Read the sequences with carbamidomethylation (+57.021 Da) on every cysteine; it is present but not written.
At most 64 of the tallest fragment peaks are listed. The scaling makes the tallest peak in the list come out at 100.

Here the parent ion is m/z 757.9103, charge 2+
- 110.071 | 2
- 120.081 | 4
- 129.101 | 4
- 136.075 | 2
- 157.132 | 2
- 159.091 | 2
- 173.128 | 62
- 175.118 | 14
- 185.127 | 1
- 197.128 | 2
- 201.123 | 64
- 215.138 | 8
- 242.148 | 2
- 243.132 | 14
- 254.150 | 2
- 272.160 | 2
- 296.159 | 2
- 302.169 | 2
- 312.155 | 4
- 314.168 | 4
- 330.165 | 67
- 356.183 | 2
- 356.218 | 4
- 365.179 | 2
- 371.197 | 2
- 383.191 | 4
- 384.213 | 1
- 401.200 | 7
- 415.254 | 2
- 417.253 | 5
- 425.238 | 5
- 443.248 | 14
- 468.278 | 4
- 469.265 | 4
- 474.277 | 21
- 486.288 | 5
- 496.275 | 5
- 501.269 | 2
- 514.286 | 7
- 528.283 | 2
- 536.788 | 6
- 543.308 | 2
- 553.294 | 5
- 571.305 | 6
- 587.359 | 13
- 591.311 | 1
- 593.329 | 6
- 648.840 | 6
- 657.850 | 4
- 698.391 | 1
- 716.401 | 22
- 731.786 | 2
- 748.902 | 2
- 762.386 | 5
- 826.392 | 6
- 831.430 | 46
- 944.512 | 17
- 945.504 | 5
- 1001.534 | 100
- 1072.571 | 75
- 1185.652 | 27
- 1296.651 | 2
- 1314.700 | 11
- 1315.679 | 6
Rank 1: SLELAGLDELGK[+114.0429]R
Probability correct: 0.99
Modified residues: a diglycine remnant of ubiquitin on K12; Formula: C64H111N19O23; Monoisotopic mass: 1513.8100 Da; Intensity explained: 90%; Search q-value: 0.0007; Taxon: Mus musculus; Neutral mass: 1513.806 Da; Cleavage: one end was not made by the enzyme
Fragment annotation:
y8: 1001.534
y9: 1072.571
b3: 330.165
b2: 201.123
a2: 173.128
y6: 831.430
y10: 1185.652
y5: 716.401
y3: 474.277
y7: 944.512
y1: 175.118
b4: 443.248
int(LE): 243.132
y4: 587.359
y11: 1314.700
int(LE-CO): 215.138
b5: 514.286
y10²⁺: 593.329
y11-H2O²⁺: 648.840
b6: 571.305
y9²⁺: 536.788
b6-H2O: 553.294
b5-H2O: 496.275
a5: 486.288
y2: 417.253
b4-H2O: 425.238
b3-H2O: 312.155
y11²⁺: 657.850
int(ELA): 314.168
int(LEL): 356.218
int(LAG): 242.148
int(ELA-H2O): 296.159
a4: 415.254
a6: 543.308
precursor-H2O²⁺: 748.902
a3: 302.169
int(LA-CO): 157.132
y8²⁺: 501.269
y5-H2O: 698.391
int(LA): 185.127

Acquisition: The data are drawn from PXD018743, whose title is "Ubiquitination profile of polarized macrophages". Organism of origin: Mus musculus. Conditions of this sample: material: macrophages; treatment: vehicle (PBS); extract: K-ε-GG ubiquitin remnant peptide enrichment. Digestion protease: trypsin. MS instrument: Q Exactive | fragmentation: HCD.